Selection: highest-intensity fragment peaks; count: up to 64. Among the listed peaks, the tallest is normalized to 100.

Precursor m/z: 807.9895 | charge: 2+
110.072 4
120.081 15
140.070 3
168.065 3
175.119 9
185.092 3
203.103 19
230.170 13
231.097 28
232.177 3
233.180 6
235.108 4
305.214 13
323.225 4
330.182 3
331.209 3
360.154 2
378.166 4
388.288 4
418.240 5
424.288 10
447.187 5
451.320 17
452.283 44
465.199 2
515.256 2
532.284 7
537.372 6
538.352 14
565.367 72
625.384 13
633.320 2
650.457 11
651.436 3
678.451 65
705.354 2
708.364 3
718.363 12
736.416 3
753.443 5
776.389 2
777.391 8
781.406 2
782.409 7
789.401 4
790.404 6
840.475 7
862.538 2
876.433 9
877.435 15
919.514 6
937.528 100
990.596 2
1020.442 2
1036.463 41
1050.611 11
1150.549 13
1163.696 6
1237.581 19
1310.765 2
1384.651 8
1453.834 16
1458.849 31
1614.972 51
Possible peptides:
- [+304.2071]-FLIPSQSSK[+304.2071] 0.99
Modified residues: a TMTpro tag on the N-terminus and a TMTpro tag on K9; Chemical formula: C62[13C]14H125N13[15N]4O20; Monoisotopic mass: 1613.9638 Da; Precursor error: +0.4 ppm; Matched intensity: 58%; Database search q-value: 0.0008; Protein match: Pleckstrin homology domain-containing family F member 2 (PLEKHF2, A0A9F5IT24); Position in protein: 191-199; Neutral mass: 1613.964 Da
Matched peaks: 120.081 (Imm-F) | 185.092 (int PS) | 305.214 (intact tag) | 424.288 (a1) | 451.320 (y1) | 452.283 (b1) | 537.372 (a2) | 538.352 (y2) | 565.367 (b2) | 625.384 (y3) | 650.457 (a3) | 678.451 (b3) | 736.416 (y4-NH3) | 753.443 (y4) | 840.475 (y5) | 862.538 (b5) | 919.514 (y6-H2O) | 937.528 (y6) | 990.596 (b6) | 1050.611 (y7) | 1163.696 (y8) | 1614.972 (p)

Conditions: Taxon: Python bivittatus. The sample: material: heart ventricle tissue; mixed: pooled feeding timepoints (TMT multiplex). Protease used: trypsin. Note that the instrument was Q Exactive HF-X. These are deconvoluted peaks, so an ion of higher charge, the precursor included, can appear at its 1+ m/z.